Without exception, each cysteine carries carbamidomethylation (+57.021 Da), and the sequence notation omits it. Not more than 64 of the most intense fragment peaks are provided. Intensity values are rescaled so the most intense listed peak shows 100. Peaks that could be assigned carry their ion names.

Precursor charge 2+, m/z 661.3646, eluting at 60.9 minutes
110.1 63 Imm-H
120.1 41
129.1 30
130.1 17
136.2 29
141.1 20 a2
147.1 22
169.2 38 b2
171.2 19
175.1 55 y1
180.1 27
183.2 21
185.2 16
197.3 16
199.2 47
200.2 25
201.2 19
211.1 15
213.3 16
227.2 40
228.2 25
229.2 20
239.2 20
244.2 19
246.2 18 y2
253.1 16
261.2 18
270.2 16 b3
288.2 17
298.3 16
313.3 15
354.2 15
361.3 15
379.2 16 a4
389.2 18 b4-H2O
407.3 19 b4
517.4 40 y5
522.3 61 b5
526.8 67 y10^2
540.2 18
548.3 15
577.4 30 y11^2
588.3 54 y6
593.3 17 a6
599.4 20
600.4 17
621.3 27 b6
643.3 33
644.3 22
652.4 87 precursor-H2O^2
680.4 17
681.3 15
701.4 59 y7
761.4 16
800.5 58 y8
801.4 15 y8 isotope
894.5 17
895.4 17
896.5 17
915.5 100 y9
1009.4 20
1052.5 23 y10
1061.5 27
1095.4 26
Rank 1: [Delta:H(2)C(2)]-AATHDVLAGLTAR
Assignment confidence: 85%
PTMs: an acetaldehyde adduct on the N-terminus | Calculated mass: 1320.7150 Da | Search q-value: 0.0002 | Precursor neutral mass: 1320.715 Da | Stretches of unproven order: A1-A2, G9-T11

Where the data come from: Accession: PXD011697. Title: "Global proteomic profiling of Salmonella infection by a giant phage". The sample under study is from Salmonella phage SPN3US. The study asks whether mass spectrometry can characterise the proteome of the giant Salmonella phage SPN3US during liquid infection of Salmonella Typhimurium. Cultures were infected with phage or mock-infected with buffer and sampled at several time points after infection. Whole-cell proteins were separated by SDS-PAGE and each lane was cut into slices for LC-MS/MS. Proteolysis: trypsin. Measured on Orbitrap Fusion Lumos. Fragment tolerance: 0.5 m/z.